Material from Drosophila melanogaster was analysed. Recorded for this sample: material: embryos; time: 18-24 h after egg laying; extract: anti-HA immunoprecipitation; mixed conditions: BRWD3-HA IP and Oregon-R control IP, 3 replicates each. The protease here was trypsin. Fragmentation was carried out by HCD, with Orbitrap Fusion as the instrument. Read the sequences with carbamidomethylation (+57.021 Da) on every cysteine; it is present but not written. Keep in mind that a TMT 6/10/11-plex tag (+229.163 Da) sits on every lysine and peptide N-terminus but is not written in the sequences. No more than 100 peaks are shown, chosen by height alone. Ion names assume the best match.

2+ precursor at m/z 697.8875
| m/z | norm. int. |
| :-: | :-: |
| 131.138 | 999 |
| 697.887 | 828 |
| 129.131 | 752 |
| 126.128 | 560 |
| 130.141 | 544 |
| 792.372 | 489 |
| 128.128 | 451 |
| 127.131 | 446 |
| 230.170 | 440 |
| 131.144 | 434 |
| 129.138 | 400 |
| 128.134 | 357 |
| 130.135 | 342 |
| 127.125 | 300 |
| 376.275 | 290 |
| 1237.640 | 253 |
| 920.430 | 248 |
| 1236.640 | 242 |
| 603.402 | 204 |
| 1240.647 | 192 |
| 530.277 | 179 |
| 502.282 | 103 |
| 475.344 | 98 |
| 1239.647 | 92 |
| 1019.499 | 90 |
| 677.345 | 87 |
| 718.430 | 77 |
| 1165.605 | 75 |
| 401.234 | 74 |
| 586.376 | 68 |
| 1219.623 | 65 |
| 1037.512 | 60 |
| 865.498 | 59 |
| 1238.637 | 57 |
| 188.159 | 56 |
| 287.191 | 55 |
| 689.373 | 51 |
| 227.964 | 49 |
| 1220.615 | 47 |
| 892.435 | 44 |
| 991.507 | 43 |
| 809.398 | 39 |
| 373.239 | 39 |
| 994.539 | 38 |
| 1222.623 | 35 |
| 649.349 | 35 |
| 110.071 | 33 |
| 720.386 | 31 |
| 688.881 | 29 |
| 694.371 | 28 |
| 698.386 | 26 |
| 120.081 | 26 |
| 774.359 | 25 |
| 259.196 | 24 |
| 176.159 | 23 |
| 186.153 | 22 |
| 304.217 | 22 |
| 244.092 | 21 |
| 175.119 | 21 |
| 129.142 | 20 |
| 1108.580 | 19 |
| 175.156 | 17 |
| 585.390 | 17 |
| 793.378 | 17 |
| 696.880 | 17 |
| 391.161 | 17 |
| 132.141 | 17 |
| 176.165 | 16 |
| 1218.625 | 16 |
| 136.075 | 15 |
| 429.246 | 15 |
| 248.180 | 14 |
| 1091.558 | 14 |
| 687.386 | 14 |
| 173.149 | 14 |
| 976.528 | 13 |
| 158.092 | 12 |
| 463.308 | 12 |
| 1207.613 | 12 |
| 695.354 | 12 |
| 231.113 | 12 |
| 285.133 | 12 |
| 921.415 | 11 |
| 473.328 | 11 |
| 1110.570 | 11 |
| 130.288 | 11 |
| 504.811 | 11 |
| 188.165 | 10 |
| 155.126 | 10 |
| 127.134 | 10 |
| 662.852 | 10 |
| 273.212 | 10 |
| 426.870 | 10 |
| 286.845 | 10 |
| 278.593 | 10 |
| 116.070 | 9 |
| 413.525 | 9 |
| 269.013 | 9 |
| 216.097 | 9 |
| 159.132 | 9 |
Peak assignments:
376.275 → y1+ +K
475.344 → y2+ +V
603.402 → y3+ +Q
718.430 → y4+ +D
865.498 → y5+ +F
994.539 → y6+ +E
1108.580 → y7+ +N
287.191 → b1+ +G
401.234 → b2+ +N
530.277 → b3+ +E
677.345 → b4+ +F
792.372 → b5+ +D
920.430 → b6+ +Q
1019.499 → b7+ +V
585.390 → y3-H2O+
586.376 → y3-NH3+
976.528 → y6-H2O+
1091.558 → y7-NH3+
774.359 → b5-H2O+
259.196 → a1+
373.239 → a2+
502.282 → a3+
649.349 → a4+
892.435 → a6+
991.507 → a7+
688.881 → precursor-H2O++
689.373 → precursor-NH3++
697.887 → precursor++
216.097 → NE-CO internal
244.092 → NE internal
391.161 → NEF internal
120.081 → Imm-F
230.170 → intact tag
126.128 → reporter
127.125 → reporter
127.131 → reporter
127.134 → reporter
128.128 → reporter
128.134 → reporter
129.131 → reporter
129.138 → reporter
129.142 → reporter
130.135 → reporter
130.141 → reporter
131.138 → reporter
131.144 → reporter
132.141 → reporter iso1
698.386 → precursor++ iso1
793.378 → b5+ iso1
Proposed peptide: GNEFDQVK
Estimated confidence: 0.99
Modifications: only the fixed ones
Theoretical neutral mass: 1393.7607 Da
Precursor mass error: -0.2 ppm
Organism: Drosophila melanogaster
Order taken from the database: none